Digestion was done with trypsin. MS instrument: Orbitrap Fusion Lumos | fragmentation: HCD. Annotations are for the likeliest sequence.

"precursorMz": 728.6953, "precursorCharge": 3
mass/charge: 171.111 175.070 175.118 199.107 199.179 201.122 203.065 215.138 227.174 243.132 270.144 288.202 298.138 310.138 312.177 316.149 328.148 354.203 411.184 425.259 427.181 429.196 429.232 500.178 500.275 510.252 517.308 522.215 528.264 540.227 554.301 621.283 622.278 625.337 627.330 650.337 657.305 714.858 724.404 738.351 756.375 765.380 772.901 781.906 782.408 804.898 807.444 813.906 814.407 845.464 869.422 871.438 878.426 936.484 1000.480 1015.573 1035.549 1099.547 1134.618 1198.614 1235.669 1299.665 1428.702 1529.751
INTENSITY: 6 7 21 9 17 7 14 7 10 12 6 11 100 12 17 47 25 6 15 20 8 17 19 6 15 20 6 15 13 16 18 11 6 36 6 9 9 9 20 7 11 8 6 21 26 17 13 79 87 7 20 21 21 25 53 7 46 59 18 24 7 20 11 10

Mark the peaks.
175.12 [y1 +R], 312.18 [y2 +H], 425.26 [y3 +L], 554.30 [y4 +E], 625.34 [y5 +A], 724.40 [y6 +V], 871.44 [y7 +M(ox)], 1000.48 [y8 +E], 1099.55 [y9 +V], 1198.61 [y10 +V], 1299.67 [y11 +T], 650.34 [y11^2], 1428.70 [y12 +E], 714.86 [y12^2], 1529.75 [y13 +T], 765.38 [y13^2], 813.91 [y14^2 +P], 878.43 [y15^2 +E], 203.07 [b2 +DS], 316.15 [b3 +L], 429.23 [b4 +L], 756.38 [b7 +EPT], 807.44 [y7-CH4SO], 936.48 [y8-CH4SO], 1035.55 [y9-CH4SO], 1134.62 [y10-CH4SO], 1235.67 [y11-CH4SO], 781.91 [y14-CH4SO^2], 804.90 [y14-H2O^2], 869.42 [y15-H2O^2], 298.14 [b3-H2O], 175.07 [a2], 171.11 [VA internal], 199.11 [PT internal], 199.18 [LL-CO internal], 201.12 [SL internal], 215.14 [LE-CO internal], 227.17 [LL internal], 243.13 [LE internal], 310.14 [EPT-H2O internal], 328.15 [EPT internal], 429.20 [PTET internal], 528.26 [PTETV internal], 627.33 [PTETVV internal], 782.41 [y14-CH4SO^2 isotope], 814.41 [y14^2 isotope]

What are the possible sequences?
DSLLEPTETVVEM(ox)VAELHR
Chance of being right: 99%

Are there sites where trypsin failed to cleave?
None were missed.

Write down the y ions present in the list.
y1, y2, y3, y4, y5, y6, y7, y8, y9, y10, y11, y12, y13, y14 and y15.